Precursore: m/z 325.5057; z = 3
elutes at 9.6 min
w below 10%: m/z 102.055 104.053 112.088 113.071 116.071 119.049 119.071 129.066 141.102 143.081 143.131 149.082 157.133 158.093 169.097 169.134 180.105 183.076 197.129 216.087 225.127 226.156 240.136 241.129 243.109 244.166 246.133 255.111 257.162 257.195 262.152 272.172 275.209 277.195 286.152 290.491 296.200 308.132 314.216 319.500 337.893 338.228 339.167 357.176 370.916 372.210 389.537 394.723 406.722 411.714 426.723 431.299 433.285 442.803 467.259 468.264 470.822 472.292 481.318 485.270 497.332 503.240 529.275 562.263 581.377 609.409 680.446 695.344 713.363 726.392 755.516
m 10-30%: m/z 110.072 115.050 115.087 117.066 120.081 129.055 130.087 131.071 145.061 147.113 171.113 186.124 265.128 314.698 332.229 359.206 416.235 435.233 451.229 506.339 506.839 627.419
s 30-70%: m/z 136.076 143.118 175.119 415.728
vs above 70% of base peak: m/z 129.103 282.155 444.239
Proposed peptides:
  SGSDRLPSR (0.99)
Formula: C38H67N15O15; Calculated monoisotopic mass: 973.4941 Da; Precursor error: +1.2 ppm; Backbone bonds with an ion: 8 of 8; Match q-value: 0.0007; Source protein: Protein FAM83H (FAM83H, Q6ZRV2); Location: 826-834; Protein's organism: Homo sapiens; Residues whose order the peaks leave open: none
Peak labels: {"imm. R-NH3": 112.088, "a2": 117.066, "b2": 145.061, "y1-NH3": 158.093, "y1": 175.119, "y3++": 180.105, "b5-H2O++": 243.109, "y2": 262.152, "y5++": 314.698, "parent-H2O+++": 319.500, "b7++": 357.176, "y3": 359.206, "y6++": 372.210, "y7-H2O++": 406.722, "y7++": 415.728, "y8-H2O++": 435.233, "y8++": 444.239, "y4": 472.292, "b7-H2O": 695.344, "b7": 713.363, "y6-NH3": 726.392}

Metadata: This sample is of Homo sapiens origin. The sample: treatment: anti-DDX4 immunoprecipitation; extract: immunoprecipitate. Protein digestion was performed with trypsin. Spectra were acquired by HCD fragmentation; the instrument was LTQ Orbitrap Elite.